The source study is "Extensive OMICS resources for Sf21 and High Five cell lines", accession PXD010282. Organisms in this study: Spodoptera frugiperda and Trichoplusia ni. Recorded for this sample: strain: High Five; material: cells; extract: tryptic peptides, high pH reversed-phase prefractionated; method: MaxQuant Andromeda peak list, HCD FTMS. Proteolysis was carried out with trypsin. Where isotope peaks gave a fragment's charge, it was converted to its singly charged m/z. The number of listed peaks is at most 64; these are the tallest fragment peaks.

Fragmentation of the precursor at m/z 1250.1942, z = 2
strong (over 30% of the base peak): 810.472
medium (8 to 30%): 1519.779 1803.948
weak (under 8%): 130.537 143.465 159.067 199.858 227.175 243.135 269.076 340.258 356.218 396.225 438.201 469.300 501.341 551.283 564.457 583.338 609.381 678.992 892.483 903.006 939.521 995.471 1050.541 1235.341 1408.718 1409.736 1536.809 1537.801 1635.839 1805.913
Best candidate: LLLELNPAVQGNAVQEPPDQILK (high, 90%)
Mods: none; Error: -0.2 ppm; Matched intensity: 78%; Cleavages seen: 10 of 22; Protein: NEDD8-activating enzyme E1 regulatory subunit (LOC113495846, A0A7E5VQM0); Residues: 97-119; Organism: Trichoplusia ni; Neutral mass: 2498.374 Da; Residues the ladder does not order: L5-N6, P7-A8, G11-Q15, P17-D19, Q20-K23
Ions assigned: 501.341 y4, 810.472 y7 +PPD, 939.521 y8 +E, 1408.718 y13, 1536.809 y14 +Q, 1635.839 y15 +V, 1803.948 y17 +PA, 227.175 b2 +LL, 340.258 b3 +L, 469.300 b4 +E, 1050.541 y9-NH3, 1519.779 y14-NH3, 243.135 int(LE), 356.218 int(LLE), 396.225 int(LNPA), 551.283 int(PPDQI), 1537.801 y14 13C